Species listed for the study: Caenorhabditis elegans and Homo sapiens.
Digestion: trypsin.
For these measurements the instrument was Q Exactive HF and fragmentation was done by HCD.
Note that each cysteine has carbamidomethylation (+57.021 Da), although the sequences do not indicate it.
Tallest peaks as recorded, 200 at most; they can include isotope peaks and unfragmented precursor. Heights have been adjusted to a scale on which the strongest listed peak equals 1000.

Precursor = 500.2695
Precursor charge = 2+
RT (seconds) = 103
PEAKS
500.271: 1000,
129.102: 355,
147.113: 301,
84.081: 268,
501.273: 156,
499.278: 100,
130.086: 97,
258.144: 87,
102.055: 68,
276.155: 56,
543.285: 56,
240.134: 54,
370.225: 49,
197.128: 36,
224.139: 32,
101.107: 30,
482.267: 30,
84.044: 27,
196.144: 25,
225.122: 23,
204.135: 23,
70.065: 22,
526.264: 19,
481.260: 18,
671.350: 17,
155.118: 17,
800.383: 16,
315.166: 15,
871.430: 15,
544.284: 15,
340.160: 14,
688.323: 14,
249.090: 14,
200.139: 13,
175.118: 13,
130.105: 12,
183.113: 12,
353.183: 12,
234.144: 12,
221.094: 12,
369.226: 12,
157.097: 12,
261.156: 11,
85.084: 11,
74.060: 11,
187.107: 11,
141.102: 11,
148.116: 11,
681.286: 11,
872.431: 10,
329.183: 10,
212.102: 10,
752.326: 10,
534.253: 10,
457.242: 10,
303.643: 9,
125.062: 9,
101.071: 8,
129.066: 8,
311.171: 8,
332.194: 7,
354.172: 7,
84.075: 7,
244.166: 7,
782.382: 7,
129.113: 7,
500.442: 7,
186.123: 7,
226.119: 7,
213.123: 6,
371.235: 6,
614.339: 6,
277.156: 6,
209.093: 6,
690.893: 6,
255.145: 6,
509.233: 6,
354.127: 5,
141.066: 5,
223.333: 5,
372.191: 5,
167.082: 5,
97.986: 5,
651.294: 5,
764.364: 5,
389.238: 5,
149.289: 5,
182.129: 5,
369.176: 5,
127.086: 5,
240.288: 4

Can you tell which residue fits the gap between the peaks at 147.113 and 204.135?
The gap comes to 57.022. The residue that fits is glycine (G), residue mass 57.021.

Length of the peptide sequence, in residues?
9 residues long.

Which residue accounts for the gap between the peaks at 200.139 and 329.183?
Gap of 129.044 observed, consistent with residue mass 129.043 for glutamate (E).

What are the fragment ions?
m/z 147.11: y1
m/z 204.14: y2
m/z 671.35: y6
m/z 871.43: y8
m/z 200.14: b2
m/z 329.18: b3
m/z 129.10: y1-H2O
m/z 130.09: y1-NH3
m/z 186.12: y2-H2O
m/z 187.11: y2-NH3
m/z 782.38: y7-H2O
m/z 182.13: b2-H2O
m/z 183.11: b2-NH3
m/z 311.17: b3-H2O
m/z 234.14: b4-H2O++
m/z 101.11: a1
m/z 500.27: parent++
m/z 84.04: immonium E-H2O
m/z 84.08: immonium K-NH3
m/z 102.06: immonium E
m/z 129.11: immonium R
m/z 85.08: immonium K-NH3 13C
m/z 130.11: y1-H2O 13C
m/z 148.12: y1 13C
m/z 872.43: y8 13C

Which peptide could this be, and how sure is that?
KAERSHSGK [95%]

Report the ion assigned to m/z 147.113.
The ion y1 accounts for m/z 147.113: the last residue (K), charge 1+.

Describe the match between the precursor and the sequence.
The calculated m/z equals 500.2701; accordingly, the error equals -1.3 ppm.

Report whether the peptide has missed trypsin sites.
2, located after K1 and R4.

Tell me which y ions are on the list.
y1, y2, y6 and y8.